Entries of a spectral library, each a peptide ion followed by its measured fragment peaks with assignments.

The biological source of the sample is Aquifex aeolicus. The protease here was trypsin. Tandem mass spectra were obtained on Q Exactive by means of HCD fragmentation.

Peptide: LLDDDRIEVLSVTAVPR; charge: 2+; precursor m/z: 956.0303
175.118	197	y(1)
204.134	220	?
225.124	82	?
227.102	100	?
240.098	128	?
255.144	140	y(2)-NH3
258.108	295	?
272.170	176	y(2)
317.217	99	?
354.166	173	?
371.192	147	?
373.135	139	?
454.226	82	?
482.223	709	?
521.249	142	?
543.314	555	?
553.296	154	?
569.258	130	?
581.293	611	?
650.290	216	?
652.330	198	?
670.407	663	y(12)++
712.365	572	?
716.311	87	?
727.920	999	y(13)++
735.369	187	?
763.379	157	?
785.435	570	y(14)++
841.380	102	?
843.438	106	?
848.450	98	?
910.445	341	?
927.493	145	?
928.487	266	?
934.023	88	?
934.519	118	?
939.010	82	?
939.470	86	?
941.577	146	y(9)
942.565	82	?
947.027	163	parent-H2O++
947.517	162	parent-NH3++
958.460	88	?
1036.542	663	?
1037.544	736	?
1044.494	429	?
1045.496	448	?
1073.510	452	?
1149.628	188	?
1150.626	266	?
1157.580	144	?
1158.576	148	?
1182.620	146	b(10)
1183.682	105	?
1186.595	216	?
1258.622	123	?
1259.631	277	?
1320.738	132	?
1329.664	225	?
1330.665	288	?
1357.660	459	?
1407.774	82	?
1486.690	144	?
1639.889	175	b(15)
Probability correct: 99%

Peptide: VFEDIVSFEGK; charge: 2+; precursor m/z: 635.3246
173.128	146	?
182.082	154	?
183.149	523	?
185.164	254	?
187.071	213	?
187.107	152	y(2)-NH3
201.123	230	?
204.134	219	y(2)
211.144	160	?
213.159	171	?
215.139	669	?
217.135	268	?
219.149	824	a(2)
226.156	156	?
229.117	131	?
243.134	336	?
244.165	999	?
245.129	140	?
247.142	354	b(2)
249.122	230	?
263.106	250	?
267.149	275	?
277.119	157	?
277.152	130	?
300.155	189	?
324.227	159	?
328.164	181	?
369.179	138	?
392.143	129	int. FED
475.233	228	?
480.244	182	y(4)
484.801	179	?
485.294	191	?
503.231	196	?
506.260	114	?
526.321	126	?
531.276	337	?
557.328	166	?
567.278	295	y(5)
580.311	140	?
644.360	120	?
645.366	129	?
656.404	179	?
666.344	310	y(6)
678.381	325	?
693.389	168	?
710.348	208	?
714.315	114	?
749.415	380	?
757.446	284	?
769.482	114	?
779.426	220	y(7)
797.378	277	?
821.367	128	?
871.533	180	?
894.457	386	y(8)
896.490	141	?
898.429	178	?
968.579	294	?
1023.496	719	y(9)
1026.619	215	?
1027.630	225	?
1155.660	137	?
1170.560	240	y(10)
Probability correct: 99%

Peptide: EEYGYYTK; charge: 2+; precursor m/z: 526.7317
157.134	292	?
167.081	113	?
172.115	185	?
173.129	83	?
175.119	212	?
185.128	183	?
193.097	69	?
195.077	215	?
213.087	195	?
217.137	549	?
219.133	86	?
221.091	107	?
223.155	511	?
230.149	96	y(2)-H2O
231.098	318	a(2)
241.082	216	b(2)-H2O
245.132	68	?
247.108	80	?
248.160	493	y(2)
251.150	252	?
258.145	101	?
259.092	118	b(2)
262.139	67	?
265.118	100	?
275.171	68	?
346.208	119	?
361.185	113	?
384.156	216	int. YGY
397.690	89	y(6)++
404.145	150	b(3)-H2O
411.223	425	y(3)
459.294	68	?
461.167	170	b(4)-H2O
480.258	77	?
485.206	65	int. GYYT
508.250	91	?
509.247	90	?
561.289	64	?
562.292	100	?
574.287	209	y(4)
593.341	124	?
622.294	143	?
623.294	178	?
631.309	999	y(5)
676.313	73	?
677.321	123	?
706.426	164	?
733.332	63	?
734.334	99	?
750.349	81	?
751.354	197	?
777.468	100	?
784.458	163	?
787.346	82	?
788.348	175	?
794.371	596	y(6)
801.482	277	?
805.355	153	?
806.359	314	?
865.376	119	?
866.382	591	?
914.558	116	?
919.437	66	?
937.419	362	?
Probability correct: 99%